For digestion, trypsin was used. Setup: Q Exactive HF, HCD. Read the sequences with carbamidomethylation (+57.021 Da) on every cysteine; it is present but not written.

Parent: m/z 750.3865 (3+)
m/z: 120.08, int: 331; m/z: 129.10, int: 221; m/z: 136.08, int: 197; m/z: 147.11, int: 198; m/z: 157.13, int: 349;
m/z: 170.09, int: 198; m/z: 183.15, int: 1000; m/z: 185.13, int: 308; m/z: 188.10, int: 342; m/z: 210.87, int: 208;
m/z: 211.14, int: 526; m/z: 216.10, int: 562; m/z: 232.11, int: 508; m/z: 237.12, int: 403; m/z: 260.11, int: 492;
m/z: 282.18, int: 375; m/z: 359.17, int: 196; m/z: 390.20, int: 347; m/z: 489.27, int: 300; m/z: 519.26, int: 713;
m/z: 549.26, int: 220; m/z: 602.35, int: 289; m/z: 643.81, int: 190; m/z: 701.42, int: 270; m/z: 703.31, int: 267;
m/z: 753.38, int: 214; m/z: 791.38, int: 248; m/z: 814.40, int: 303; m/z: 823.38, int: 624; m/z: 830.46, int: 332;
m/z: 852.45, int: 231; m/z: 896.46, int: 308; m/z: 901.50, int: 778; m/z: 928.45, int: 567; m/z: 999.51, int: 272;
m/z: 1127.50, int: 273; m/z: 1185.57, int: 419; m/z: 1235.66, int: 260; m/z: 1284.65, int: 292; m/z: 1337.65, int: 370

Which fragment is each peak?
y1 147.11, y3 390.20, y4 489.27, y5 602.35, y6 701.42, y7 830.46, y8 901.50, b2 260.11, b3 359.17, b6 703.31, y1-H2O 129.10, a2 232.11

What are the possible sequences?
CVVTNELGSTSTVAEVLVNEK (confident)

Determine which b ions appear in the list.
b2, b3 and b6.

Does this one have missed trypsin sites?
Missed sites: 0.

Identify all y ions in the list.
y1, y3, y4, y5, y6, y7 and y8.